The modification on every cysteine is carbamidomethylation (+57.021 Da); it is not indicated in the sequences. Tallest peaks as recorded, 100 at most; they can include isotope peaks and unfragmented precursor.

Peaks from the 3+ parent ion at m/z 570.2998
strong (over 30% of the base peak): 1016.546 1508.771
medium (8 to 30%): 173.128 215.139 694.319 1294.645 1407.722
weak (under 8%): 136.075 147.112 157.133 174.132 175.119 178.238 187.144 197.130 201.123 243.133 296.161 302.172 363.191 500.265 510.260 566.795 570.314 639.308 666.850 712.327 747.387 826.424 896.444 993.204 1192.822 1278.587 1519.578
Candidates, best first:
- SITLYDIREELNSR (confidence 90%)
Modified residues: none
Elemental formula: C73H121N21O26
Calculated mass: 1707.8792 Da
Error: -0.9 ppm
Share of listed intensity explained: 83%
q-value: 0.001
Order not shown by the fragments: S1-I2, Y5-D6, I7-S13
Peak annotations: 136.075: Imm-Y, 173.128: a2, 174.132: a2 isotope, 175.119: y1, 187.144: IT-CO internal, 197.130: IT-H2O internal, 201.123: b2, 215.139: IT internal, 243.133: EL internal, 302.172: b3, 500.265: y8-NH3^2, 639.308: y10-NH3^2, 1016.546: y8, 1294.645: y10, 1407.722: y11, 1508.771: y12

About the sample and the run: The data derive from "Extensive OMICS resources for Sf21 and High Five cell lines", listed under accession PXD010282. Species listed for the study: Spodoptera frugiperda and Trichoplusia ni. Sample details: strain: High Five; material: cells; extract: tryptic peptides, high pH reversed-phase prefractionated; method: MaxQuant Andromeda peak list, HCD FTMS. The peptides result from digestion with trypsin. Fragment m/z values are singly charged equivalents where a charge could be assigned, and as recorded otherwise.